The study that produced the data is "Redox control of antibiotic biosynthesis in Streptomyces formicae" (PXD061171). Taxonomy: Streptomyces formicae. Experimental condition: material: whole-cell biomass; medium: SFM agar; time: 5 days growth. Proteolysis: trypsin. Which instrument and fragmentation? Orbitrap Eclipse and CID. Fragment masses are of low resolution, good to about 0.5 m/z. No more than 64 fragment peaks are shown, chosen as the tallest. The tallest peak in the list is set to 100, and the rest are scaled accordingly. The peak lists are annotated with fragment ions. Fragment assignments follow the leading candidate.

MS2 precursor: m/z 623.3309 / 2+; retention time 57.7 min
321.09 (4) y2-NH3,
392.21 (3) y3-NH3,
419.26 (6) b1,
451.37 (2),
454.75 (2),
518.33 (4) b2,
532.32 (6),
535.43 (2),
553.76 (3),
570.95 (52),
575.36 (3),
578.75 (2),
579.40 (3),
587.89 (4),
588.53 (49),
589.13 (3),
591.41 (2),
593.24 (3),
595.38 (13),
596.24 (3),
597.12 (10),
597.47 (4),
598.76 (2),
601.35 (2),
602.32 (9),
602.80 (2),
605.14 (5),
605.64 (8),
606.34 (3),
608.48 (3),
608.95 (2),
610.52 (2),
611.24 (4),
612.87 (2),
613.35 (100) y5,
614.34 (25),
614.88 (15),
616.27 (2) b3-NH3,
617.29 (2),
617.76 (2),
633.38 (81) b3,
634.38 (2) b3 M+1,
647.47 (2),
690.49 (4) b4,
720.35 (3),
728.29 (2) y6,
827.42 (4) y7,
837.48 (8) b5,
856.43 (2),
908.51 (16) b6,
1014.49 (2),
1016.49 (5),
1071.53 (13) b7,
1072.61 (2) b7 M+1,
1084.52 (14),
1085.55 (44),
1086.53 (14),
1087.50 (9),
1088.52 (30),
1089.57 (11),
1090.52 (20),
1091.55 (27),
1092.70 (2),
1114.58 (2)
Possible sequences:
1. [TMTpro]-NVDGFAYR | 99%
Formula: C50[13C]7H85N13[15N]2O16
Monoisotopic mass: 1244.6474 Da
Precursor error: -0.1 ppm
Backbone bonds with an ion: 7 of 7
Peptide ends: one end was not made by the enzyme